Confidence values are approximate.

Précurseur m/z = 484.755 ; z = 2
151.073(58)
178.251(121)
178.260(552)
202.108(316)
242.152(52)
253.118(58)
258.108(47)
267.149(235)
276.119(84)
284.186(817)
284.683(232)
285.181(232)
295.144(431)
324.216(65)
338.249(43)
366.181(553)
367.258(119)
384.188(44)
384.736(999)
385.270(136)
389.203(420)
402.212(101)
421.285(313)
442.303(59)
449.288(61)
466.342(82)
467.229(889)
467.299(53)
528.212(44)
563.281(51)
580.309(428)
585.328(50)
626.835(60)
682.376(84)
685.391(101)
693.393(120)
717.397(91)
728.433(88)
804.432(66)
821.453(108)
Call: ATNPPVIQE
Match confidence: 99%
Competing matches: none
Intensity explained: 24%; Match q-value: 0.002
Marked peaks:
- 258.108: y2-H2O
- 276.119: y2
- 366.181: b4-H2O
- 384.188: b4
- 389.203: y3
- 563.281: b6-NH3
- 580.309: b6
- 585.328: y5
- 682.376: y6
- 693.393: b7
- 804.432: b8-NH3
- 821.453: b8

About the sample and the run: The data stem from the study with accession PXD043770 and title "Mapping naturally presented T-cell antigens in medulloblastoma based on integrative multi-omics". Sample source (organism): Homo sapiens. Experimental condition: material: brain tumor tissue; clinical group: medulloblastoma; extract: HLA class I immunoprecipitation (W6/32). Take into account that no protease digestion was applied to these peptides. Which instrument and fragmentation? Orbitrap Fusion Lumos and CID.